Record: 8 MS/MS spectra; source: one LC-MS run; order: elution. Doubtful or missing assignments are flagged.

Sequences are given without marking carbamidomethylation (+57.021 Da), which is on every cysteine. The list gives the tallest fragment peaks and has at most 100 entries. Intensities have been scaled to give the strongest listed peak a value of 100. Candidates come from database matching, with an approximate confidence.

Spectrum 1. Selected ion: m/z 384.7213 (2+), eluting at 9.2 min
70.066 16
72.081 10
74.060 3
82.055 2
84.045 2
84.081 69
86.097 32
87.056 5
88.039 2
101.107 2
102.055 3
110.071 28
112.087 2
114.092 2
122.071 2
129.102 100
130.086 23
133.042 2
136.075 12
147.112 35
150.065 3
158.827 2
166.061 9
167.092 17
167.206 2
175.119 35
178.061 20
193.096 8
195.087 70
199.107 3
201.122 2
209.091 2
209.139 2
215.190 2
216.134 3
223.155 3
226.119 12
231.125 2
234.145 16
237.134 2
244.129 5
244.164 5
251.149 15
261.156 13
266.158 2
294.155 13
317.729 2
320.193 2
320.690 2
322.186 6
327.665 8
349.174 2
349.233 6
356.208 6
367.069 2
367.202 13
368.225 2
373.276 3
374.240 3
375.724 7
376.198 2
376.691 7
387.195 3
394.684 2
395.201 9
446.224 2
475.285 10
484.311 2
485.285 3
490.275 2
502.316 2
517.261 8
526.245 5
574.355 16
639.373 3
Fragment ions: {"y1 +K": 147.112, "y2 +N": 261.156, "y3 +L": 374.240, "y4 +T": 475.285, "y5 +V": 574.355, "y6^2+ +H": 356.208, "b2 +GH": 195.087, "b3 +V": 294.155, "b4 +T": 395.201, "y1-H2O": 129.102, "y1-NH3": 130.086, "y2-NH3": 244.129, "b5-H2O": 490.275, "a2": 167.092, "a3": 266.158, "imm. V": 72.081, "imm. T": 74.060, "imm. K-NH3": 84.081, "imm. L/I": 86.097, "imm. N": 87.056, "imm. K": 101.107, "imm. H": 110.071}
Peptide matches:
1. GHVTLNK (0.99)
Precursor error: -1.2 ppm; Organism: Nasonia vitripennis; Precursor neutral mass: 767.428 Da; Order taken from the database: none

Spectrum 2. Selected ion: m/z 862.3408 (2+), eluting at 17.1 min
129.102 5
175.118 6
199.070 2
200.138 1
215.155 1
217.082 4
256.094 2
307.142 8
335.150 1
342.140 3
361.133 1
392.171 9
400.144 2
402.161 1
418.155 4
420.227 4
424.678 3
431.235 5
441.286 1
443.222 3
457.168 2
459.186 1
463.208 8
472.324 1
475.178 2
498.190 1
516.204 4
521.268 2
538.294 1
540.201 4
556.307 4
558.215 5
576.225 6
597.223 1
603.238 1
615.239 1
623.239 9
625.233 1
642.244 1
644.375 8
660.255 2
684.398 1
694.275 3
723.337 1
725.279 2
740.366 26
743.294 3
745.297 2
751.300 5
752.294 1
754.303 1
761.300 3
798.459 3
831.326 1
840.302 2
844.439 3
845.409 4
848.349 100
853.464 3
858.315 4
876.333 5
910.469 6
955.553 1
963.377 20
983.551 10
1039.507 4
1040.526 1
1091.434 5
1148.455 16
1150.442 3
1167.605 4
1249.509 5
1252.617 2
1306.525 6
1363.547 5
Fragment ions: {"y1 +R": 175.118, "y2 +C": 335.150, "y3 +G": 392.171, "y4 +A": 463.208, "y5 +C": 623.239, "y6 +A": 694.275, "y7 +G": 751.300, "y8 +P": 848.349, "y9 +D": 963.377, "y10 +Q": 1091.434, "y11 +G": 1148.455, "y12 +T": 1249.509, "y13 +G": 1306.525, "y14 +G": 1363.547, "y16^2+ +GS": 754.303, "b2 +DT": 217.082, "b4 +GS": 361.133, "b5 +G": 418.155, "b6 +G": 475.178, "b7 +T": 576.225, "b9 +GQ": 761.300, "b10 +D": 876.333, "y8-NH3": 831.326, "y16-H2O^2+": 745.297, "b2-H2O": 199.070, "b3-H2O": 256.094, "b5-H2O": 400.144, "b6-H2O": 457.168, "b7-H2O": 558.215, "b8-H2O": 615.239, "b9-H2O": 743.294, "b10-H2O": 858.315, "int(TGQD)": 402.161}
Peptide matches:
1. DTGSGGTGQDPGACAGCR (0.99)
Precursor error: -0.9 ppm; Precursor neutral mass: 1722.667 Da; Order taken from the database: D1-T2, G3-S4
Probable second peptide in the scan: AKIQDKEGIPPDQQR, 2+, precursor 861.96. Ions: b2 200.138, y3 431.235, b5 556.307, b6 684.398, y6 740.366, y8 910.469, b9 983.551, y10 1167.605

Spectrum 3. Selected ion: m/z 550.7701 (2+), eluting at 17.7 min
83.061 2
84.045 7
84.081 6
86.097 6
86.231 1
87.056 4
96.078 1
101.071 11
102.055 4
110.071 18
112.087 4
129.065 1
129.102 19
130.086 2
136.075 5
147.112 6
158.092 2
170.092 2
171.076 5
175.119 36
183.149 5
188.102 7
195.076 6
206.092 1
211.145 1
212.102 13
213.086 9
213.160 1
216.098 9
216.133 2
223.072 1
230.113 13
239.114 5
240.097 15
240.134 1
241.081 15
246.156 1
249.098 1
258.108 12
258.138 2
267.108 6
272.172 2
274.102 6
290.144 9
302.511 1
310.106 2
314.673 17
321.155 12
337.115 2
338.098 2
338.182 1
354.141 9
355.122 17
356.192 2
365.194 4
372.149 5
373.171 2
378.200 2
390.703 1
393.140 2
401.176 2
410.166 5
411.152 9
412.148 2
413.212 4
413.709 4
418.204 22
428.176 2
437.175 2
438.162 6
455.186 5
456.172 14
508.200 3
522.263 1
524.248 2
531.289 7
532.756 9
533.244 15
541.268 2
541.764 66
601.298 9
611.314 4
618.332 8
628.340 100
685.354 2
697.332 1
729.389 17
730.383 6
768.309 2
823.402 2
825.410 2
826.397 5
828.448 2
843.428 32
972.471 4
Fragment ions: {"y1 +R": 175.119, "y2 +D": 290.144, "y3 +Q": 418.204, "y4 +I": 531.289, "y5 +P": 628.340, "y5^2+": 314.673, "y6 +T": 729.389, "y6^2+": 365.194, "y7 +N": 843.428, "y8 +E": 972.471, "b2 +QE": 258.108, "b3 +N": 372.149, "y1-NH3": 158.092, "y3-NH3": 401.176, "y5-NH3": 611.314, "y6-H2O^2+": 356.192, "y7-H2O": 825.410, "y7-NH3": 826.397, "y7-H2O^2+": 413.212, "y7-NH3^2+": 413.709, "b2-H2O": 240.097, "b2-NH3": 241.081, "b3-H2O": 354.141, "b3-NH3": 355.122, "b4-H2O": 455.186, "b4-NH3": 456.172, "a1": 101.071, "a2": 230.113, "precursor-H2O^2+": 541.764, "int(PI-CO)": 183.149, "int(NT-CO)": 188.102, "int(PI)": 211.145, "int(NT)": 216.098, "imm. E-H2O": 84.045, "imm. L/I": 86.097, "imm. N": 87.056, "imm. E": 102.055, "imm. R-NH3": 112.087}
Peptide matches:
1. QENTPIQDR (0.99)
Precursor error: -0.1 ppm; Organism: Nasonia vitripennis; Precursor neutral mass: 1099.526 Da; Order taken from the database: none

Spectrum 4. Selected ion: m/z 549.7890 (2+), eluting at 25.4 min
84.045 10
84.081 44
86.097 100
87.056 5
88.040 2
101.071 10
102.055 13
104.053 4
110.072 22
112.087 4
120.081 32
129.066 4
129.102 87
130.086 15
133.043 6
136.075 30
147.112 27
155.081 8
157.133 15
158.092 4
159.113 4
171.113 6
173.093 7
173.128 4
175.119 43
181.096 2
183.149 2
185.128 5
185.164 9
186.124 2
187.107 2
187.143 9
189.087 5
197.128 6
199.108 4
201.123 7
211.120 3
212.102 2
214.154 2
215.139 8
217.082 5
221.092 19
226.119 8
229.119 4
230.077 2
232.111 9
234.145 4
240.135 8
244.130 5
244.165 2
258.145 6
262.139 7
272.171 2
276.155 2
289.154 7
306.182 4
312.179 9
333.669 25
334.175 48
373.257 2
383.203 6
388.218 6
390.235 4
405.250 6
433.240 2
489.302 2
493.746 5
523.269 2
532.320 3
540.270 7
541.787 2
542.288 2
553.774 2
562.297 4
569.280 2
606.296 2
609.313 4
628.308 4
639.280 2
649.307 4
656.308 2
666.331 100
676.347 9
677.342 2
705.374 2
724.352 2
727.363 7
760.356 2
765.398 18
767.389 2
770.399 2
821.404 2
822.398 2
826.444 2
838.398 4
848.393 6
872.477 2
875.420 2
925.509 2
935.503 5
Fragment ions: {"y1 +R": 175.119, "y2 +H": 312.179, "y4 +QE": 569.280, "y5 +P": 666.331, "y5^2+": 333.669, "y6 +V": 765.398, "y6^2+": 383.203, "y8 +GI": 935.503, "b2 +YG": 221.092, "b3 +I": 334.175, "b4 +V": 433.240, "y1-NH3": 158.092, "y5-NH3": 649.307, "a3": 306.182, "a4": 405.250, "int(GI)": 171.113, "int(VP)": 197.128, "int(PQ)": 226.119, "imm. E-H2O": 84.045, "imm. L/I": 86.097, "imm. Q": 101.071, "imm. E": 102.055, "imm. H": 110.072, "imm. R-NH3": 112.087, "imm. Y": 136.075}
Peptide matches:
1. YGIVPQEHR (0.80)
2. YGLVGPNGHGK (0.20)
More than one peptide fits the precursor and some of the fragments.
Precursor neutral mass: 1097.563 Da

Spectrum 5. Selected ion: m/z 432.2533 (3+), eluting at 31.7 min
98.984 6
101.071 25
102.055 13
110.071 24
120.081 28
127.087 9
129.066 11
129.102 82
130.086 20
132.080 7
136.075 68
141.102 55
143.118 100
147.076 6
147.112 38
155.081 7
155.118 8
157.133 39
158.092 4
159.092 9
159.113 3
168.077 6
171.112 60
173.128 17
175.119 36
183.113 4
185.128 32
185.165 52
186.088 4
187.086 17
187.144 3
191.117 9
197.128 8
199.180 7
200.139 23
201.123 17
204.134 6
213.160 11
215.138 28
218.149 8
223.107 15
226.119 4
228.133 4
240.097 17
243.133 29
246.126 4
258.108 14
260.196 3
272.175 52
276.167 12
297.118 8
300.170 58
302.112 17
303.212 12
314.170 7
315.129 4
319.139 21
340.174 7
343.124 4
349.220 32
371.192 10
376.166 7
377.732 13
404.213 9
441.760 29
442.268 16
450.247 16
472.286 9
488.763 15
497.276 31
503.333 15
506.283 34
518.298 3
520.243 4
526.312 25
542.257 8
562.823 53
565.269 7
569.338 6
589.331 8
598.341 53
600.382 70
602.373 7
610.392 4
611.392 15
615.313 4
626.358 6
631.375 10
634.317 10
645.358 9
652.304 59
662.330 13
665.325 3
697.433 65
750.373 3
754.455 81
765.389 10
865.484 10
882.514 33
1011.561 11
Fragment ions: {"y1 +K": 147.112, "y2 +R": 303.212, "y4 +SL": 503.333, "y5 +P": 600.382, "y6 +P": 697.433, "y6^2+": 349.220, "y7 +G": 754.455, "y7^2+": 377.732, "y8 +Q": 882.514, "y8^2+": 441.760, "y9 +E": 1011.561, "y9^2+": 506.283, "y10^2+ +L": 562.823, "y11^2+ +A": 598.341, "b2 +VA": 171.112, "y1-H2O": 129.102, "y1-NH3": 130.086, "y3-NH3^2+": 200.139, "y8-NH3": 865.484, "y9-H2O^2+": 497.276, "y11-H2O^2+": 589.331, "a2": 143.118, "int(EQG-H2O)": 297.118, "int(ALE)": 314.170, "int(EQG)": 315.129, "int(LEQ)": 371.192, "imm. Q": 101.071, "imm. E": 102.055}
Peptide matches:
1. VALEQGPPSLRK (0.99)
Precursor error: -1.9 ppm; Organism: Nasonia vitripennis; Precursor neutral mass: 1293.738 Da; Order taken from the database: S9-L10

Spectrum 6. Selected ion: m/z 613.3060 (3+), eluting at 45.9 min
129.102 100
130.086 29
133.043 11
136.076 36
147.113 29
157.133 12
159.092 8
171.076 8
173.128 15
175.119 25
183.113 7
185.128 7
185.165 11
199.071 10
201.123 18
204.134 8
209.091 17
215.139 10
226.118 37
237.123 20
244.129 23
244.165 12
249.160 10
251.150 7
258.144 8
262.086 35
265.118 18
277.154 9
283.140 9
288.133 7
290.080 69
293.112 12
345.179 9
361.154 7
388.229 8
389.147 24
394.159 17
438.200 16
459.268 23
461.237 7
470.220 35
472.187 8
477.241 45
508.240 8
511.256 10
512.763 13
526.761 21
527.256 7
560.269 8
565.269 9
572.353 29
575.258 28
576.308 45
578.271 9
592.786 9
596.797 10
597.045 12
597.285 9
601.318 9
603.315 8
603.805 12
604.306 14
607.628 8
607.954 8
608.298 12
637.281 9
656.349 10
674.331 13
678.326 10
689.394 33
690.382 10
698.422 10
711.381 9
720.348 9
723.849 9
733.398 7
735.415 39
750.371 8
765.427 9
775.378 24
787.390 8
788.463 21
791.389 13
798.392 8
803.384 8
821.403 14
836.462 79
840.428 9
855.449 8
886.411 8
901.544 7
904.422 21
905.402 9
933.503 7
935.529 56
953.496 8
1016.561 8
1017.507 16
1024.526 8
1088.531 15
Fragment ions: {"y1 +K": 147.113, "y2 +G": 204.134, "y4 +SM[+15.9949]": 438.200, "y5 +H": 575.258, "y5^2+": 288.133, "y6 +V": 674.331, "y7 +T": 775.378, "y8 +E": 904.422, "y9 +L": 1017.507, "y10 +A": 1088.531, "y11^2+ +I": 601.318, "b2 +DK": 244.129, "b3 +T": 345.179, "b4 +Y": 508.240, "b5 +E": 637.281, "b6 +I": 750.371, "b7 +A": 821.403, "y1-H2O": 129.102, "y1-NH3": 130.086, "y7-CH4SO": 711.381, "y8-H2O": 886.411, "b2-H2O": 226.118, "b7-H2O": 803.384, "precursor-NH3^3+": 607.628, "int(TYE)": 394.159, "imm. Y": 136.076}
Peptide matches:
1. DKTYEIALETVHSM[+15.9949]GK (0.99)
Precursor error: +1.9 ppm; Organism: Nasonia vitripennis; Precursor neutral mass: 1836.896 Da; Order taken from the database: D1-K2, S13-M14
Probable second peptide in the scan: MDKAQIHDIVLVGGSTR, 3+, precursor 614.00. Ions: y1 175.119, y5 477.241, y6 576.308, y7 689.394, y8 788.463, y9 901.544

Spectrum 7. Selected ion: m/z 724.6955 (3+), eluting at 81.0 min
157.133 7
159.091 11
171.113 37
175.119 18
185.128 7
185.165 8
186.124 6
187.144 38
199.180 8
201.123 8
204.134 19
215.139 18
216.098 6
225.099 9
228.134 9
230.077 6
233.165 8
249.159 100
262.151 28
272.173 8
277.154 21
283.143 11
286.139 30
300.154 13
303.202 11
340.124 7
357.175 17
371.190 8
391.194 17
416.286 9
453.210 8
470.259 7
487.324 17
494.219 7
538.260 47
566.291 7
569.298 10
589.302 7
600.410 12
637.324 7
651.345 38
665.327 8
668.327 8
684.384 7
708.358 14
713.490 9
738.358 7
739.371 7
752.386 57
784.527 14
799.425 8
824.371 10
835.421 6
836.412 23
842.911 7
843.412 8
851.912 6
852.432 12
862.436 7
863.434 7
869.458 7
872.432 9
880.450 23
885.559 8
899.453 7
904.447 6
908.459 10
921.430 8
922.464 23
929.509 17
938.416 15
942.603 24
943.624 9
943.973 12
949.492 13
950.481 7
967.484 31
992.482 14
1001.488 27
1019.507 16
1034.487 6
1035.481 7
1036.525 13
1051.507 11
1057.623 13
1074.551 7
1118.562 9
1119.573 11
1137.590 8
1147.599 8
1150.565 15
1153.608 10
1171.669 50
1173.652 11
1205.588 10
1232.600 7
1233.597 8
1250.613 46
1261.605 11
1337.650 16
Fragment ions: {"y1 +R": 175.119, "y2 +S": 262.151, "y3 +E": 391.194, "y4 +F": 538.260, "y5 +L": 651.345, "y6 +T": 752.386, "y7 +Q": 880.450, "y8 +S": 967.484, "y10 +PW": 1250.613, "y11 +S": 1337.650, "y14^2+ +LDH": 851.912, "y15^2+ +L": 908.459, "y16^2+ +A": 943.973, "y17^2+ +D": 1001.488, "b2 +AV": 171.113, "b3 +D": 286.139, "b4 +A": 357.175, "b5 +L": 470.259, "b8 +LDH": 835.421, "b9 +S": 922.464, "b10 +P": 1019.507, "b11 +W": 1205.588, "y7-H2O": 862.436, "y7-NH3": 863.434, "y10-H2O": 1232.600, "y10-NH3": 1233.597, "y14-H2O^2+": 842.911, "y15-H2O^2+": 899.453, "y17-H2O^2+": 992.482, "b9-H2O": 904.447, "int(AL-CO)": 157.133, "int(AL)": 185.128, "int(TL-CO)": 187.144, "int(TL)": 215.139, "int(SQ)": 216.098, "int(HS)": 225.099, "int(DAL)": 300.154, "int(DHS)": 340.124, "int(LDHS)": 453.210, "imm. W": 159.091, "y14-H2O^2+ isotope": 843.412}
Peptide matches:
1. AVDALLDHSPWSQTLFESR (0.99)
Precursor error: -0.0 ppm; Organism: Nasonia vitripennis; Precursor neutral mass: 2171.065 Da; Order taken from the database: A1-V2, L6-H8
Probable second peptide in the scan: YINDGTALIALVGK, 2+, precursor 724.41. Ions: y2 204.134, b2 277.154, y3 303.202, y4 416.286, y5 487.324, y6 600.410, y7 713.490, y8 784.527, y10 942.603, y11 1057.623, y12 1171.669

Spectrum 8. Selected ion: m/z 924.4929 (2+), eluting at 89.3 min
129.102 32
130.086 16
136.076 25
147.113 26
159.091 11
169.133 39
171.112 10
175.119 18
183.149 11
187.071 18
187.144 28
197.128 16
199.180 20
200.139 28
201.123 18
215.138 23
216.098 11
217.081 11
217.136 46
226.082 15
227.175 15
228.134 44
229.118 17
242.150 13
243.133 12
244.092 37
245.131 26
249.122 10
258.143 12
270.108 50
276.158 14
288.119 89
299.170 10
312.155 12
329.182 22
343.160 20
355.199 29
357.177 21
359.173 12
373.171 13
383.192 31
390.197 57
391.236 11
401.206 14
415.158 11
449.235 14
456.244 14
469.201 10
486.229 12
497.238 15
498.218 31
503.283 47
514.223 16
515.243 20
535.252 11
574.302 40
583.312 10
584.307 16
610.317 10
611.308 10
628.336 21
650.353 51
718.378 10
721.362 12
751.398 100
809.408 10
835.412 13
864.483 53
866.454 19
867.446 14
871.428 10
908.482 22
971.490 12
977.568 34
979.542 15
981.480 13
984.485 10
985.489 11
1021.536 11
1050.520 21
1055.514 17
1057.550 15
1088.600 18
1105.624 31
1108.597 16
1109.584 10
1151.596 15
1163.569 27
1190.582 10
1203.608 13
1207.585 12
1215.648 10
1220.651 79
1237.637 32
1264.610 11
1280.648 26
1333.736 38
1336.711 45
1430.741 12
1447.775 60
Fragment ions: {"y1 +K": 147.113, "y2 +E": 276.158, "y3 +N": 390.197, "y4 +L": 503.283, "y5 +F": 650.353, "y6 +T": 751.398, "y7 +I": 864.483, "y8 +L": 977.568, "y9 +Q": 1105.624, "y10 +D": 1220.651, "y11 +L": 1333.736, "y12 +N": 1447.775, "b2 +AD": 187.071, "b3 +T": 288.119, "b4 +I": 401.206, "b5 +N": 515.243, "b6 +L": 628.336, "y1-H2O": 129.102, "y1-NH3": 130.086, "y2-H2O": 258.143, "y3-NH3": 373.171, "y9-NH3": 1088.600, "y12-NH3": 1430.741, "b3-H2O": 270.108, "b4-H2O": 383.192, "b5-H2O": 497.238, "b5-NH3": 498.218, "b6-H2O": 610.317, "b6-NH3": 611.308, "int(TI-CO)": 187.144, "int(TI-H2O)": 197.128, "int(LI-CO)": 199.180, "int(IN-CO)": 200.139, "int(LD-CO)": 201.123, "int(TI)": 215.138, "int(DQ-CO)": 216.098, "int(DT)": 217.081, "int(LI)": 227.175, "int(IN)": 228.134, "int(LD)": 229.118, "int(QL)": 242.150, "int(DQ)": 244.092, "int(TF)": 249.122, "int(TIN)": 329.182, "int(NLD)": 343.160, "int(LDQ)": 357.177, "int(INLD)": 456.244}
Peptide matches:
1. ADTINLDQLITFLNEK (0.99)
Precursor error: +1.9 ppm; Precursor neutral mass: 1846.971 Da; Order taken from the database: A1-D2
Probable second peptide in the scan: ADNNVVESIVNFVSGSAK, 2+, precursor 925.47. Ions: b4 415.158, y5 449.235, b5 514.223, y9 908.482, y11 1108.597, y12 1237.637, y13 1336.711

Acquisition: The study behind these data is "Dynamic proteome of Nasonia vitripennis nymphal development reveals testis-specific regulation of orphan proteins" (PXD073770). Biological source: Nasonia vitripennis. The protein sample was treated with trypsin for digestion. What were the spectra measured on? Q Exactive HF.